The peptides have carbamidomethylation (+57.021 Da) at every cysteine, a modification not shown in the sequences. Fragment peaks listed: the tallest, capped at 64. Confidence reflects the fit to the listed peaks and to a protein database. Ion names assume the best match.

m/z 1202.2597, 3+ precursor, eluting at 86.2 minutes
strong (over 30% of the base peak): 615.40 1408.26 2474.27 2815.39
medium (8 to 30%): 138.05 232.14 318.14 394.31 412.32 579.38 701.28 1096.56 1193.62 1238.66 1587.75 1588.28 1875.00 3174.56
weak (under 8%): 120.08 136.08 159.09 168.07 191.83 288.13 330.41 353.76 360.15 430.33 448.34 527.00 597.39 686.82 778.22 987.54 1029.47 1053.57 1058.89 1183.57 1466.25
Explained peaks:
mz,ion
232.14,y2 +GR
1875.00,y17
987.54,y18²⁺ +V
2474.27,y23
2815.39,y26 +PED
3174.56,y29 +PFD
318.14,b3 +GYP
360.15,internal PFD
701.28,internal PFDPED
120.08,imm. F
136.08,imm. Y
Rank 1: GYPLPFDPEDPANSMVPPLAIMERPPPVMVN(deam)GR
Match confidence: likely
Observed mass: 3603.757 Da

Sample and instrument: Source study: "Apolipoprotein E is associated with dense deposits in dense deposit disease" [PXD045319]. Source organism: Homo sapiens. Digestion was done with trypsin.